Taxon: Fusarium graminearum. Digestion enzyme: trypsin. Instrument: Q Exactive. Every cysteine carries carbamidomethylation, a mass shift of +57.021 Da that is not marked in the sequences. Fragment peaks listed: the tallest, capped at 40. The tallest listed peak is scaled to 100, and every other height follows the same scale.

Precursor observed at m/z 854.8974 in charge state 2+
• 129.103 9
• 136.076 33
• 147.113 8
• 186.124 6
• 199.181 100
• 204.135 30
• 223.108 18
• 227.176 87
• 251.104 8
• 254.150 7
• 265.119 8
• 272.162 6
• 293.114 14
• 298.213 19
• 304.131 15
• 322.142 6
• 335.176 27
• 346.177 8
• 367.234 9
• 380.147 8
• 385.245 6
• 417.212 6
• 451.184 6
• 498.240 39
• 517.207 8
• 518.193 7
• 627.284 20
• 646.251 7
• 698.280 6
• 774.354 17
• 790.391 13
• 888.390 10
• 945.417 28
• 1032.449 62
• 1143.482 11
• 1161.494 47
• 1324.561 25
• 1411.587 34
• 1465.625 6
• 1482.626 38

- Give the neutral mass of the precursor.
  1707.780 Da; that is (m/z − 1.00728) times 2.

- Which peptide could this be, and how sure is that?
  LLASYESGNFEYMGK, probability 99%

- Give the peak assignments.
  147.11 → y1
204.14 → y2
335.18 → y3
498.24 → y4
627.28 → y5
774.35 → y6
888.39 → y7
945.42 → y8
1032.45 → y9
1161.49 → y10
1324.56 → y11
1411.59 → y12
1482.63 → y13
227.18 → b2
298.21 → b3
385.25 → b4
129.10 → y1-H2O
186.12 → y2-H2O
1143.48 → y10-H2O
367.23 → b4-H2O
199.18 → a2
223.11 → int SY-CO
251.10 → int SY
254.15 → int LAS-H2O
265.12 → int YE-CO
272.16 → int LAS
293.11 → int YE
304.13 → int ASY-H2O
322.14 → int ASY
380.15 → int SYE
451.18 → int ASYE
136.08 → Y immonium